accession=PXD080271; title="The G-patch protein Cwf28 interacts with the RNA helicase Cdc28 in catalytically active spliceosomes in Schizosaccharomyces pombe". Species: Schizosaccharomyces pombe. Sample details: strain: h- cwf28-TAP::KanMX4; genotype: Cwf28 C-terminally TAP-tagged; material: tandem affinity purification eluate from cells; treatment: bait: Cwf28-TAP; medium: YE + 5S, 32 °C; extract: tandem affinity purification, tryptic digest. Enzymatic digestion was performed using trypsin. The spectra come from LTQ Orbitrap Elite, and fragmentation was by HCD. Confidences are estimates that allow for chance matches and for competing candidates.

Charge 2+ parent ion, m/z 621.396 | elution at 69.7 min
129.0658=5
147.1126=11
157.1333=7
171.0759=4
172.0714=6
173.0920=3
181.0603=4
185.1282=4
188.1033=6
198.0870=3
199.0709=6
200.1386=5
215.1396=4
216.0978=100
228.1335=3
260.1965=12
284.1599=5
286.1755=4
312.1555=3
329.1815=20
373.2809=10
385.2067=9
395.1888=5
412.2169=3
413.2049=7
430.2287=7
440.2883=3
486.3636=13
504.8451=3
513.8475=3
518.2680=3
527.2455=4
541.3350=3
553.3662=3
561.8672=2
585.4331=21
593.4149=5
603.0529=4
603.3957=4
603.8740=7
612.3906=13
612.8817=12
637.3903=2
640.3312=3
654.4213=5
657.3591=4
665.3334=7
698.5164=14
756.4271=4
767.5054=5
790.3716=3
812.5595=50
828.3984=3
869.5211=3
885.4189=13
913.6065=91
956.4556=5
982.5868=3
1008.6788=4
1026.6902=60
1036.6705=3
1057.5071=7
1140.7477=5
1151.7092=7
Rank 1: TNLTNIVLLLK, 99%
Modifications: none
Molecular formula: C57H104N14O16
Calculated monoisotopic mass: 1240.7755 Da
Explained intensity: 77%
Bond coverage: 9 of 10
Source protein: Pre-mRNA-splicing factor ATP-dependent RNA helicase-like protein cdc28 (cdc28, Q10752)
Residues the ladder does not order: T1-N2
Peak labels:
y1: 147.11
a2: 188.10
b2-H2O: 198.09
b2-NH3: 199.07
internal NL-CO: 200.14
internal LT: 215.14
b2: 216.10
internal NL: 228.13
y2: 260.20
b3-NH3: 312.16
b3: 329.18
y3: 373.28
b4-H2O: 412.22
b4-NH3: 413.20
b4: 430.23
internal NIVL: 440.29
y4: 486.36
y9-H2O++: 504.85
y9++: 513.85
b5-NH3: 527.25
y10-H2O++: 561.87
y5: 585.43
prec-H2O++: 612.39
prec-NH3++: 612.88
b6-NH3: 640.33
b6: 657.36
y6: 698.52
b7: 756.43
y7: 812.56
y8: 913.61
b9: 982.59
y9-H2O: 1008.68
y9: 1026.69